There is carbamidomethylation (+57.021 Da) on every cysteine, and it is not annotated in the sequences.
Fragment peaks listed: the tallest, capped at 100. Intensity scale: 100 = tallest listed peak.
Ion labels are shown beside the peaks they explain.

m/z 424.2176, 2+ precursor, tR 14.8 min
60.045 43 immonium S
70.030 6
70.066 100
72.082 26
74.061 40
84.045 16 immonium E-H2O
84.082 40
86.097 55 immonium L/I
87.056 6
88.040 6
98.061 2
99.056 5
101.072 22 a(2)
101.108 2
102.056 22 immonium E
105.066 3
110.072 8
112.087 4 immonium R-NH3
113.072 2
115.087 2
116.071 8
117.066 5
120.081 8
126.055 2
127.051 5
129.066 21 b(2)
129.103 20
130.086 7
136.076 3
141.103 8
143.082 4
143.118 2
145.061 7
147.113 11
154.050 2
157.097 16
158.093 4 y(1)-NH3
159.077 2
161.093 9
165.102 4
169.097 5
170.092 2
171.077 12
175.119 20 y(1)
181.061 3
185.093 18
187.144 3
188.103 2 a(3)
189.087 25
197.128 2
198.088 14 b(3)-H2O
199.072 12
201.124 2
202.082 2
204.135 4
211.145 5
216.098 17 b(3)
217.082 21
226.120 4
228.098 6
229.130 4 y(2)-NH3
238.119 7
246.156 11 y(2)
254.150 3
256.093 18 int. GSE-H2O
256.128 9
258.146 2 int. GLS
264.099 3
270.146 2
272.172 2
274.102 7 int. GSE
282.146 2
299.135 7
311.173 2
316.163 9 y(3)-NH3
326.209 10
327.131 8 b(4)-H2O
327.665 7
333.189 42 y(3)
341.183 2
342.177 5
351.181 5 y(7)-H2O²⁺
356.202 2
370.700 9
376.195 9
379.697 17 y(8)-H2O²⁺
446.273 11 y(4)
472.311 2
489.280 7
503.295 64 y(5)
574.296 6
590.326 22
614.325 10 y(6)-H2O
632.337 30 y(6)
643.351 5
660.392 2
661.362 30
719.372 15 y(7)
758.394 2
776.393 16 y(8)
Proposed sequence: AGSEGLSAR - confident
PTMs: none | Elemental formula: C33H58N12O14 | Theoretical neutral mass: 846.4195 Da | Precursor mass error: +1.3 ppm | Observed mass: 846.421 Da | Stretches of unproven order: none

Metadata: Proteolysis was carried out with trypsin. Instrument: Q Exactive HF, HCD.